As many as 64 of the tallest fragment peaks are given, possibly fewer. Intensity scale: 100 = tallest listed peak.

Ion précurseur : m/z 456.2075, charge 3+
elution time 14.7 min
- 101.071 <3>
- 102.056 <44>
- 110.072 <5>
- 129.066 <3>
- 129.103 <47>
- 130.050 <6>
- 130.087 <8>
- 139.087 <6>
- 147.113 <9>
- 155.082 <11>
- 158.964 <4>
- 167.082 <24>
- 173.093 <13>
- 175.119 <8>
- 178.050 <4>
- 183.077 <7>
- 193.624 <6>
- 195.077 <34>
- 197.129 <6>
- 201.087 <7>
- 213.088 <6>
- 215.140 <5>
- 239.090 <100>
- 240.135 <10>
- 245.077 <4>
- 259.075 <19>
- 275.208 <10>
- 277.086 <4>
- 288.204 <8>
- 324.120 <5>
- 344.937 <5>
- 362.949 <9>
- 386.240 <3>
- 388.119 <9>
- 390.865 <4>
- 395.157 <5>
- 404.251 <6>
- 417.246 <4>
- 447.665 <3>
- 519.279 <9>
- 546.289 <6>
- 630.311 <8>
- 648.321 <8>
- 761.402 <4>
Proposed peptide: EM[Oxidation]EAELEDEKK
Confidence: very high, 99%
Elemental formula: C55H91N13O25S
Calculated mass: 1365.5970 Da
Precursor error: +2.7 ppm
Bond coverage: 7 of 10
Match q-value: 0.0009
Species: Equus caballus
Observed mass: 1365.601 Da
Residues the ladder does not order: E1-M2, E3-E5
What each peak is:
- 101.071 <3> "none"
- 102.056 <44> "a1"
- 110.072 <5> "none"
- 129.066 <3> "none"
- 129.103 <47> "y1-H2O"
- 130.050 <6> "none"
- 130.087 <8> "y1-NH3"
- 139.087 <6> "none"
- 147.113 <9> "y1"
- 155.082 <11> "none"
- 158.964 <4> "none"
- 167.082 <24> "none"
- 173.093 <13> "none"
- 175.119 <8> "none"
- 178.050 <4> "none"
- 183.077 <7> "none"
- 193.624 <6> "y3-H2O^2"
- 195.077 <34> "none"
- 197.129 <6> "none"
- 201.087 <7> "none"
- 213.088 <6> "b2-CH4SO"
- 215.140 <5> "none"
- 239.090 <100> "none"
- 240.135 <10> "none"
- 245.077 <4> "none"
- 259.075 <19> "b2-H2O"
- 275.208 <10> "y2"
- 277.086 <4> "b2"
- 288.204 <8> "none"
- 324.120 <5> "none"
- 344.937 <5> "none"
- 362.949 <9> "none"
- 386.240 <3> "y3-H2O"
- 388.119 <9> "b3-H2O"
- 390.865 <4> "none"
- 395.157 <5> "none"
- 404.251 <6> "y3"
- 417.246 <4> "none"
- 447.665 <3> "none"
- 519.279 <9> "y4"
- 546.289 <6> "none"
- 630.311 <8> "y5-H2O"
- 648.321 <8> "y5"
- 761.402 <4> "y6"

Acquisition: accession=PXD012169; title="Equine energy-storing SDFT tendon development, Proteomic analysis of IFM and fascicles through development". Species sampled: Equus caballus. Recorded for this sample: material: superficial digital flexor tendon interfascicular matrix; time: foetus (6-9 months gestation). The digesting enzyme was trypsin. Spectra were acquired on Q Exactive.